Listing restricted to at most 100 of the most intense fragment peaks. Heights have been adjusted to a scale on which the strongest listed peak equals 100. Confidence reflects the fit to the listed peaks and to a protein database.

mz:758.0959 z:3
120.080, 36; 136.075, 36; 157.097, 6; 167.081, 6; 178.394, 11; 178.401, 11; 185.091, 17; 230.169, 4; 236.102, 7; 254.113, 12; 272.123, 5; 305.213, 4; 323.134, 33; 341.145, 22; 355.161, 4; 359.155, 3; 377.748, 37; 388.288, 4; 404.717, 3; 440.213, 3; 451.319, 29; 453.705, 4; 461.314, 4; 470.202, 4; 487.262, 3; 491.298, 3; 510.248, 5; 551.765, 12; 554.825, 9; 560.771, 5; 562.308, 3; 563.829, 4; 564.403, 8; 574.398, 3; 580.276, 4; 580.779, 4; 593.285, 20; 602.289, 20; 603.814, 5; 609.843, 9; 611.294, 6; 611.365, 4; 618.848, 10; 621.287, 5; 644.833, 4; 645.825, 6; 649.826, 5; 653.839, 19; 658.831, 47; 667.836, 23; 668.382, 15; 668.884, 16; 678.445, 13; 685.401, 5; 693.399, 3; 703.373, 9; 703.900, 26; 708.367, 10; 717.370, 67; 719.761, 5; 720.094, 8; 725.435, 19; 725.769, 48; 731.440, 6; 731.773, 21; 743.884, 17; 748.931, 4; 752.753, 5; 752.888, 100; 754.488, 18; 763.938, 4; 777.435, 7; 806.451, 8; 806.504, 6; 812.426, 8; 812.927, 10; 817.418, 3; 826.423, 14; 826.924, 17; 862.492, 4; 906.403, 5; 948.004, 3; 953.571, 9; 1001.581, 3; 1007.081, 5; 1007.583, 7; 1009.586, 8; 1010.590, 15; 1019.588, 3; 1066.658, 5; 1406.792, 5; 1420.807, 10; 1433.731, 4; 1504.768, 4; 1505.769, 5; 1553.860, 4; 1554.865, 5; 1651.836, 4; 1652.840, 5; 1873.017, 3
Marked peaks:
mz,ion
451.32,y1 +K[+304.2071]
564.40,y2 +I
678.45,y3 +N
806.50,y4 +Q
953.57,y5 +F
1066.66,y6 +I
1420.81,y9 +PEQ
461.31,b1 +[+304.2071]-R
574.40,b2 +L
603.81,b7++
754.49,b4-H3PO4
377.75,b4-H3PO4++
554.83,b7-H3PO4++
611.37,b8-H3PO4++
748.93,b10-H3PO4++
862.49,b12-H3PO4++
725.44,precursor-H3PO4+++
120.08,immonium F
305.21,intact tag
725.77,precursor-H3PO4+++ M+1
Suggested sequence: [+304.2071]-RLPT[+79.9663]PEQIFQNIK[+304.2071] (confidence 0.99)
Chemical formula: C88[13C]14H169N22[15N]4O29P; Precursor error: +0.9 ppm; Backbone bonds with an ion: 9 of 12; Source protein: Akirin-1 (AKIRIN1, Q9H9L7); Protein positions: 69-81; Neutral mass: 2271.266 Da

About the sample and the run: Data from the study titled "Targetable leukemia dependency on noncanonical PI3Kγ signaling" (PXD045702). The material is from Homo sapiens. Sample details: extract: phosphopeptide enrichment (Fe-NTA). Digestion: trypsin. Fragmentation by HCD; spectra measured on Orbitrap Fusion Lumos.